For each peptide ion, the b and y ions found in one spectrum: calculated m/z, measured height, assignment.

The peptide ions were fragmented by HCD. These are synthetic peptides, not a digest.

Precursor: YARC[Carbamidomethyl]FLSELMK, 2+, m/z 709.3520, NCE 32
147.113 57 y1
235.108 3 b2
278.153 56 y2
391.237 17 y3
406.200 3 b6²⁺
449.716 3 b7²⁺
514.237 19 b8²⁺
520.280 5 y4
551.240 2 b4
570.779 7 b9²⁺
592.302 2 y9²⁺
607.312 9 y5
636.299 2 b10²⁺
698.308 5 b5
720.396 3 y6
811.392 14 b6
898.424 12 b7
1027.467 100 b8
1140.551 64 b9
1271.591 42 b10

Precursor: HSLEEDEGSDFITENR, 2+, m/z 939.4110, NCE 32
175.119 11 y1
225.098 100 b2
289.162 28 y2
338.182 17 b3
418.204 7 y3
467.225 22 b4
519.252 26 y4
596.267 14 b5
632.336 10 y5
711.294 18 b6
779.405 47 y6
840.337 10 b7
894.432 10 y7
897.358 3 b8
981.464 10 y8
984.391 1 b9
1038.485 33 y9
1099.417 10 b10
1167.528 32 y10
1246.486 6 b11
1282.555 25 y11
1359.570 4 b12
1411.597 26 y12
1540.640 25 y13
1589.660 1 b14
1653.724 38 y14
1740.756 29 y15

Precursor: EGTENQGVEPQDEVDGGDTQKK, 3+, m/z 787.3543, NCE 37
147.113 18 y1
187.071 16 b2
275.208 32 y2
288.119 13 b3
338.685 3 y6²⁺
367.196 12 y7²⁺
403.266 10 y3
417.162 8 b4
424.709 8 y8²⁺
474.243 4 y9²⁺
504.314 48 y4
531.205 13 b5
538.765 2 y10²⁺
596.278 3 y11²⁺
619.341 9 y5
659.263 4 b6
660.307 5 y12²⁺
676.362 15 y6
708.834 75 y13²⁺
716.285 5 b7
733.384 91 y7
773.355 2 y14²⁺
815.353 5 b8
848.411 100 y8
851.400 4 y16²⁺
944.396 7 b9
947.479 42 y9
1076.522 22 y10
1169.507 2 b11
1191.549 36 y11
1284.534 3 b12
1319.607 5 y12
1416.660 30 y13
1545.703 3 y14

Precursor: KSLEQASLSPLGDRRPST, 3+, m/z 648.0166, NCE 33
120.066 24 y1
216.134 14 b2
304.150 5 y3
308.680 43 y5²⁺
329.218 10 b3
366.193 17 y6²⁺
394.704 2 y7²⁺
460.251 7 y4
499.773 14 y9²⁺
543.289 19 y10²⁺
586.320 5 b5
599.831 10 y11²⁺
616.353 31 y5
643.347 40 y12²⁺
657.357 5 b6
678.865 60 y13²⁺
731.379 5 y6
742.894 52 y14²⁺
744.389 10 b7
807.416 55 y15²⁺
857.473 10 b8
863.958 45 y16²⁺
907.474 100 y17²⁺
944.505 5 b9

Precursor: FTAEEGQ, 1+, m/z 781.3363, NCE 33
147.076 95 y1
204.098 100 y2
249.123 73 b2
320.160 33 b3
333.140 60 y3
449.203 51 b4
462.183 18 y4
533.220 47 y5
578.246 47 b5

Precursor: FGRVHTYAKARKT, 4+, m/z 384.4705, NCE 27
120.066 6 y1
238.153 3 y4²⁺
299.166 32 b5²⁺
302.200 6 y5²⁺
313.519 3 y8³⁺
337.719 13 y6²⁺
349.690 17 b6²⁺
359.205 25 y9³⁺
361.198 7 b3
404.262 4 y3
419.251 28 y7²⁺
429.907 13 b11³⁺
431.222 9 b7²⁺
444.262 4 y11³⁺
460.267 4 b4
463.269 100 y12³⁺
466.741 7 b8²⁺
469.775 43 y8²⁺
472.605 46 b12³⁺
475.299 32 y4
530.788 1 b9²⁺
538.304 3 y9²⁺
587.838 1 y10²⁺
597.326 13 b5
603.394 14 y5
644.357 1 b11²⁺
674.431 20 y6
698.373 1 b6
837.494 4 y7

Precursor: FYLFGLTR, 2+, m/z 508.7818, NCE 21
175.119 1 y1
276.167 3 y2
311.139 71 b2
353.716 6 y6²⁺
389.251 3 y3
424.223 24 b3
435.248 3 y7²⁺
446.272 30 y4
571.292 4 b4
593.341 60 y5
706.425 100 y6
869.488 8 y7

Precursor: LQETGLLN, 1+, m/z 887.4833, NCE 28
242.150 66 b2
246.145 39 y2
371.193 40 b3
472.240 23 b4
517.298 33 y5
529.262 63 b5
642.346 100 b6
755.430 47 b7

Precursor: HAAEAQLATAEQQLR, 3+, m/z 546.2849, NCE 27
175.119 15 y1
209.103 6 b2
240.614 3 b5²⁺
288.203 7 y2
304.643 23 b6²⁺
361.185 44 b7²⁺
396.704 14 b8²⁺
409.183 9 b4
416.262 9 y3
423.227 11 y7²⁺
447.227 12 b9²⁺
458.746 3 y8²⁺
480.220 16 b5
515.288 5 y9²⁺
544.320 23 y4
608.279 100 b6
673.363 45 y5
721.363 29 b7
744.400 40 y6
792.400 15 b8
845.448 79 y7
893.448 4 b9
916.485 27 y8
964.485 3 b10
1029.569 6 y9

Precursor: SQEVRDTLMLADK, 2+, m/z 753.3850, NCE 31
147.113 96 y1
216.098 27 b2
262.140 100 y2
333.177 99 y3
345.140 20 b3
446.261 48 y4
465.238 24 b8²⁺
530.758 19 b9²⁺
577.301 27 y5
581.318 22 y10²⁺
600.310 21 b5
622.819 23 b11²⁺
680.332 28 b12²⁺
715.337 22 b6
929.469 71 b8
1060.509 88 b9
1173.593 59 b10
1244.630 84 b11
1290.672 19 y11
1359.657 65 b12

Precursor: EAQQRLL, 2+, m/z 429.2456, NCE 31
132.102 86 y1
201.087 11 b2
245.186 13 y2
401.287 53 y3
529.346 100 y4
613.305 8 b5
657.404 68 y5
726.389 20 b6
728.441 22 y6

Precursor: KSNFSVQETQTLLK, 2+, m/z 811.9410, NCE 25
147.113 72 y1
216.134 20 b2
260.197 91 y2
330.177 18 b3
373.281 25 y3
460.727 2 b8²⁺
474.329 34 y4
477.246 38 b4
511.251 7 b9²⁺
564.278 25 b5
575.280 7 b10²⁺
602.387 16 y5
625.804 56 b11²⁺
647.356 2 y11²⁺
663.346 59 b6
682.346 20 b12²⁺
703.435 51 y6
704.378 4 y12²⁺
738.888 20 b13²⁺
747.894 21 y13²⁺
791.405 26 b7
832.477 51 y7
920.447 28 b8
960.536 100 y8
1021.495 13 b9
1059.604 47 y9
1146.636 82 y10
1149.553 18 b10
1250.601 27 b11
1293.705 28 y11
1363.685 44 b12
1407.748 26 y12
1476.769 40 b13
1494.780 58 y13